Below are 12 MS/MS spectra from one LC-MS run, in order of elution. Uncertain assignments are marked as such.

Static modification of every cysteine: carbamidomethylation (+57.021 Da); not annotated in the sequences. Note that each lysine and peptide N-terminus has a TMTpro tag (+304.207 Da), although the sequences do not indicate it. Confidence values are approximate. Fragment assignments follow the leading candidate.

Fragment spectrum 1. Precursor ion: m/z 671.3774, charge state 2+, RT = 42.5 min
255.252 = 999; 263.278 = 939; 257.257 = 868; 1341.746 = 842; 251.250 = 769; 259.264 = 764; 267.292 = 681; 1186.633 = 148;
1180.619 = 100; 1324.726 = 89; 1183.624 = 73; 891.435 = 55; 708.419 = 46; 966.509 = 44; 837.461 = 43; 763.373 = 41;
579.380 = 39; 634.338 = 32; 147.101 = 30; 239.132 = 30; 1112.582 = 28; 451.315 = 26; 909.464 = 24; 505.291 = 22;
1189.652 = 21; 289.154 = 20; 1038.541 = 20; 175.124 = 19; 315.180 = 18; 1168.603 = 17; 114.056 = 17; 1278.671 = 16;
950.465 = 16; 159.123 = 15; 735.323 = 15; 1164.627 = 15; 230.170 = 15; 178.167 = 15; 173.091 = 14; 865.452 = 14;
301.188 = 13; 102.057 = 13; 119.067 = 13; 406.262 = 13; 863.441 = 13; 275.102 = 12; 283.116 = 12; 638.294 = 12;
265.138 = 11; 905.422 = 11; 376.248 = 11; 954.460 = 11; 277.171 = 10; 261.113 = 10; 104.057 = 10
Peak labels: 376.248 (b1) | 451.315 (y1) | 505.291 (b2) | 579.380 (y3) | 634.338 (b3) | 708.419 (y4) | 763.373 (b4) | 837.461 (y5) | 863.441 (a6) | 891.435 (b6) | 966.509 (y6) | 1341.746 (precursor)
Peptide: AEEEAGK (very likely)

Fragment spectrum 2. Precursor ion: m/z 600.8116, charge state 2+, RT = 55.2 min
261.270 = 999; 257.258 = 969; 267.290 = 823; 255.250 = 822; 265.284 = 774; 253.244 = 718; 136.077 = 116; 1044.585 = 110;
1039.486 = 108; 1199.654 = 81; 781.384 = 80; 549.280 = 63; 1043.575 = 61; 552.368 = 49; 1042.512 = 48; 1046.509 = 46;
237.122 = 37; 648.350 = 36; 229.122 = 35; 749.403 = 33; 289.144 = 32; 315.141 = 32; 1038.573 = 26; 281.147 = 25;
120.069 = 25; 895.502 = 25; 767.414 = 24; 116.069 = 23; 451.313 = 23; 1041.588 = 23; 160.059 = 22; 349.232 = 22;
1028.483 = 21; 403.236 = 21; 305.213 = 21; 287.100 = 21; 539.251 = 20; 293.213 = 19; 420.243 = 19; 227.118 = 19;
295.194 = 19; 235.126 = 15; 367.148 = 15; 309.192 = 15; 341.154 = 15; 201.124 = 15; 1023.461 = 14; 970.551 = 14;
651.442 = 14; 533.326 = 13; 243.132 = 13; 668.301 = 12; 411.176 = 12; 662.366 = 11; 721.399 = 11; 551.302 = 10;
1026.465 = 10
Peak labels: 136.077 (Imm-Y) | 305.213 (intact tag) | 420.243 (b1) | 533.326 (b2) | 539.251 (y4) | 662.366 (b3) | 668.301 (y5) | 749.403 (b4) | 781.384 (y6)
Peptide: DLESNYR (very likely)

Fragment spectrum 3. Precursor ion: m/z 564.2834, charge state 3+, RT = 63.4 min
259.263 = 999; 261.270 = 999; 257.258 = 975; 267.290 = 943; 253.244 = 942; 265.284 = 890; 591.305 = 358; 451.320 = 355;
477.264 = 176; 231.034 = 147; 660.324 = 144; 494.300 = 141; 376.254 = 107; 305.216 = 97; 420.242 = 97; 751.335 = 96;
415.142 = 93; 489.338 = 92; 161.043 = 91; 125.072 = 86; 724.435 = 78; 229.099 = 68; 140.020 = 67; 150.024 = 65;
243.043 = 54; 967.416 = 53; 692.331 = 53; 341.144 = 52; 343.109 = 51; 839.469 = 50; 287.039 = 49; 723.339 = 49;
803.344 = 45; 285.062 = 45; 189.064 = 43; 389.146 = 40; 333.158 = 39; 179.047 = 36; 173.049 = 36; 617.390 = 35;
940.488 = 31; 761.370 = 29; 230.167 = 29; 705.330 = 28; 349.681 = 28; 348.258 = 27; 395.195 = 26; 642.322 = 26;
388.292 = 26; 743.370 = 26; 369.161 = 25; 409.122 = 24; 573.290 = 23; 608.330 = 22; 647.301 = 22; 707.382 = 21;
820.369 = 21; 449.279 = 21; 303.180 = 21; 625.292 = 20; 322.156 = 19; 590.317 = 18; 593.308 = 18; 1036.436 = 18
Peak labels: 305.216 (intact tag) | 420.242 (b1) | 451.320 (y1) | 477.264 (b2) | 573.290 (b3-H2O) | 591.305 (b3) | 723.339 (a4) | 724.435 (y3) | 751.335 (b4) | 839.469 (y4) | 967.416 (b6)
Peptide: DGNCTDCIK (very likely)

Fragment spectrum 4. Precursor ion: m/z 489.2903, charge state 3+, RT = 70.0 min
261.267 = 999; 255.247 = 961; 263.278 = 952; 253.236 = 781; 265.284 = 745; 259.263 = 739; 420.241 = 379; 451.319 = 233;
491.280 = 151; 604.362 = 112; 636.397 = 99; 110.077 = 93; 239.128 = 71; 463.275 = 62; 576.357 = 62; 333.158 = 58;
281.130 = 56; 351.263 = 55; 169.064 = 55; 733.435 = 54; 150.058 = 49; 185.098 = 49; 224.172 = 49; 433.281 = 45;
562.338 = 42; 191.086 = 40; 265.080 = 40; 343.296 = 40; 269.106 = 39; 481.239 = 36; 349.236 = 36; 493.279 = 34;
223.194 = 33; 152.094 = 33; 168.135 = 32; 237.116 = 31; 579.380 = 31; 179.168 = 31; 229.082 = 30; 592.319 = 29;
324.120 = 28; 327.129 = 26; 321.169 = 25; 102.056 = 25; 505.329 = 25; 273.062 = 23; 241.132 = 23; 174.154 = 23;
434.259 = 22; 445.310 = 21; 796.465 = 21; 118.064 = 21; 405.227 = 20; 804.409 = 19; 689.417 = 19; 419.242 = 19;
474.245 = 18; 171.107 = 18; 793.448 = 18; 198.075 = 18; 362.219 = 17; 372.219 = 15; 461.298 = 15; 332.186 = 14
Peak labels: 102.056 (Imm-E) | 420.241 (b1) | 451.319 (y1) | 491.280 (b2) | 579.380 (y2) | 604.362 (b3) | 636.397 (y3)
Peptide: DALEPGQK (very likely)

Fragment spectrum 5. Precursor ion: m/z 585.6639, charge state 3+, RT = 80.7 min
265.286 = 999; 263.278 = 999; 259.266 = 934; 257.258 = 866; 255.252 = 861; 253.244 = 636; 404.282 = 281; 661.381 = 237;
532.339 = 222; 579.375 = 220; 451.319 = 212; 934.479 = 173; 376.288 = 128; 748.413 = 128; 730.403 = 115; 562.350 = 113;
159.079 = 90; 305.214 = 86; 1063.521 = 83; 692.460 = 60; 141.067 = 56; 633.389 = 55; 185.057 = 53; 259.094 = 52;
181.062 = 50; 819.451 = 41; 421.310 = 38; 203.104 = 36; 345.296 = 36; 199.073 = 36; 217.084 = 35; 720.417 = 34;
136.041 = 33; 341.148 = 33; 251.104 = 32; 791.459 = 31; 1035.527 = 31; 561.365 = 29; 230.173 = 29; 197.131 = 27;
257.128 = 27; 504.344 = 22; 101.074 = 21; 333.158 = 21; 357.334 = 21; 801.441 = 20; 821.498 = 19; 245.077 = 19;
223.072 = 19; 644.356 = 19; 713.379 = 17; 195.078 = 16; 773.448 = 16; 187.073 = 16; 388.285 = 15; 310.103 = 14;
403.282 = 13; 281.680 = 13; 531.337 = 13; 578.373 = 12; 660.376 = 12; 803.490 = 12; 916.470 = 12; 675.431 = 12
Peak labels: 281.680 (y2-NH3 2+) | 305.214 (intact tag) | 376.288 (a1) | 404.282 (b1) | 451.319 (y1) | 504.344 (a2) | 532.339 (b2) | 561.365 (y2-H2O) | 562.350 (y2-NH3) | 579.375 (y2) | 633.389 (a3) | 644.356 (b3-NH3) | 661.381 (b3) | 675.431 (y3-NH3) | 692.460 (y3) | 720.417 (a4) | 730.403 (b4-H2O) | 748.413 (b4) | 791.459 (a5) | 801.441 (b5-H2O) | 803.490 (y4-H2O) | 819.451 (b5) | 821.498 (y4) | 916.470 (b6-H2O) | 934.479 (b6) | 1035.527 (a7) | 1063.521 (b7)
Peptide: VQESADELQK (near certain)

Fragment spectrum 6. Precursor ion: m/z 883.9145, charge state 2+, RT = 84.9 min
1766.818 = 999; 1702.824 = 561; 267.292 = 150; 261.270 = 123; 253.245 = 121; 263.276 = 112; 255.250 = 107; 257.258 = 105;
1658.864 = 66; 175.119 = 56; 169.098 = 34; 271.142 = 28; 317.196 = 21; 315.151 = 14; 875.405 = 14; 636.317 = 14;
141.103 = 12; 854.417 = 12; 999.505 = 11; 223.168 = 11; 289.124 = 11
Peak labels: 175.119 (y1) | 636.317 (b3) | 875.405 (precursor-NH3 2+) | 999.505 (b6) | 1766.818 (precursor)
Peptide: SEDYSLPAYM[Oxidation]DR (very likely)

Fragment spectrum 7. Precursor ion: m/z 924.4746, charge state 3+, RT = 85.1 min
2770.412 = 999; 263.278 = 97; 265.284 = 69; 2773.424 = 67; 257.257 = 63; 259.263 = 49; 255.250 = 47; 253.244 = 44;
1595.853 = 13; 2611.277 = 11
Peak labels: 1595.853 (y12)
Peptide: EDAQEIADTPSGDKTSLETR (toss-up)

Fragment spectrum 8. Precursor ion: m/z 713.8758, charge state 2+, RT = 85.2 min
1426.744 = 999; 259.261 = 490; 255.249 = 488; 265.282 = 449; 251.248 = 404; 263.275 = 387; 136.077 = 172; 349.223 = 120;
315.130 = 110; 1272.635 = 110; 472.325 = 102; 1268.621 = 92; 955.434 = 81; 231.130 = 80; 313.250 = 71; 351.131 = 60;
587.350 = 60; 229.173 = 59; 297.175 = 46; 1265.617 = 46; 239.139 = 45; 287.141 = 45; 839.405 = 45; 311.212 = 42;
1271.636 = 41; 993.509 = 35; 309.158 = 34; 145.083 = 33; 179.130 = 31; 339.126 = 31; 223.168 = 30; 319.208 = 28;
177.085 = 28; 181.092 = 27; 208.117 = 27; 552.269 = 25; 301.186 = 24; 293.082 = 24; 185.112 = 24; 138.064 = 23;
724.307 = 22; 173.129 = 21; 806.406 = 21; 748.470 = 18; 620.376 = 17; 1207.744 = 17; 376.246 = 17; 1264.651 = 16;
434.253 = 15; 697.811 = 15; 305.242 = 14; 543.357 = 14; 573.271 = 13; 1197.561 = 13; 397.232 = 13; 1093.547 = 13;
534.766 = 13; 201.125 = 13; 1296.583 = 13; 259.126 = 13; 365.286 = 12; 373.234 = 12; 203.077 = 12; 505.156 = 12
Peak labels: 136.077 (Imm-Y) | 434.253 (b1) | 472.325 (y4) | 587.350 (y5) | 955.434 (b5) | 993.509 (y8) | 1426.744 (precursor)
Peptide: EYQDDLALR (very likely)

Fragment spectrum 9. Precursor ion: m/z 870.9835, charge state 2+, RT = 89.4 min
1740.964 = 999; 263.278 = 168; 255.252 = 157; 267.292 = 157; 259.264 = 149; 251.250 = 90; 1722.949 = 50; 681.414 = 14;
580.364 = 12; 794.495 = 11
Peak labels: 580.364 (y2) | 681.414 (y3) | 794.495 (y4) | 1740.964 (precursor)
Peptide: DEGNNLLTEK (very likely)

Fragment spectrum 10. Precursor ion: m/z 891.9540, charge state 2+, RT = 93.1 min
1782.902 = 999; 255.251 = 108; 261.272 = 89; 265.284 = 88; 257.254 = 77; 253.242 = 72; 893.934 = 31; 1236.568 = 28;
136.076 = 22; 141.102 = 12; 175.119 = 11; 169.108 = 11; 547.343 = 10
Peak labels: 136.076 (Imm-Y) | 175.119 (y1) | 547.343 (b2) | 1236.568 (y10) | 1782.902 (precursor)
Peptide: ELPAEQAEYCIR (toss-up)

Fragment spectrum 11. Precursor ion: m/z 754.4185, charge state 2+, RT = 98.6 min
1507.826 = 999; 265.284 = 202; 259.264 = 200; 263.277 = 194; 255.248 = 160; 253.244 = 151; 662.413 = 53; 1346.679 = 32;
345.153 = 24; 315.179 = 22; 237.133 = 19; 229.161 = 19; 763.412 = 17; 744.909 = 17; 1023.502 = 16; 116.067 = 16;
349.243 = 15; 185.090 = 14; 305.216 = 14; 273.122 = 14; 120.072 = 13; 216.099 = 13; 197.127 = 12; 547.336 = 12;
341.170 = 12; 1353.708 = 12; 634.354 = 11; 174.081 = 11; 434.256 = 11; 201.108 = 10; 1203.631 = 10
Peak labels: 305.216 (intact tag) | 434.256 (b1) | 547.336 (b2) | 1507.826 (precursor)
Peptide: ELVSQLEETR (toss-up)

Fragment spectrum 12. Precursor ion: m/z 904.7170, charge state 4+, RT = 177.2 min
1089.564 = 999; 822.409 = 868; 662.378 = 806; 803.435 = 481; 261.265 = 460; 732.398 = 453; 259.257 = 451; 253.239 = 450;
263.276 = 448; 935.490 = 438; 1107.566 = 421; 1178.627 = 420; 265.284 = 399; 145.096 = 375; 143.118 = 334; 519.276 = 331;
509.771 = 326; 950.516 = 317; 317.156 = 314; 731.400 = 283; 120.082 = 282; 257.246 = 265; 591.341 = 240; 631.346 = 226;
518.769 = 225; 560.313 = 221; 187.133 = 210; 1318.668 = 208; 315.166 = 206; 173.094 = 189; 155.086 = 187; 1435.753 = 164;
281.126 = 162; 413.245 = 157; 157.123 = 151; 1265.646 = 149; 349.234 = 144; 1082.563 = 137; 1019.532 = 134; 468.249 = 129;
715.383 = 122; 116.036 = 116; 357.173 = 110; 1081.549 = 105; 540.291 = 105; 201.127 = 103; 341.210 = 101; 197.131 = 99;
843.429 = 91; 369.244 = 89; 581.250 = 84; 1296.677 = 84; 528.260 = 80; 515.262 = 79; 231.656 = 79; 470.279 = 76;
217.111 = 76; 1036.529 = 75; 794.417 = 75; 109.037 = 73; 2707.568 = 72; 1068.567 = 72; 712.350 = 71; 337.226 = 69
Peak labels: 120.082 (Imm-F) | 315.166 (internal AVSG) | 560.313 (y5) | 591.341 (b3) | 631.346 (y6) | 662.378 (b4) | 732.398 (y7) | 794.417 (a5) | 803.435 (y8) | 822.409 (b5) | 935.490 (b6) | 1036.529 (b7) | 1081.549 (y10) | 1089.564 (b8-H2O) | 1107.566 (b8) | 1178.627 (b9) | 1265.646 (b10) | 1318.668 (b11-H2O) | 1435.753 (b12)
Peptide: GTQACITAASAVSGIIADLDTTIMFATAGTLNR (very likely)

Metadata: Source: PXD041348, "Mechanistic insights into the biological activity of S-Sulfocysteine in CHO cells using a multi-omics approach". The sample originates from Cricetulus griseus. Recorded for this sample: run type: fraction series; strain: CHO-K1 GS; material: cells; extract: tryptic peptides, high pH reversed-phase fraction; fraction: fraction 1. Protein digestion was performed with trypsin. The mass spectrometer used for acquisition was timsTOF Pro.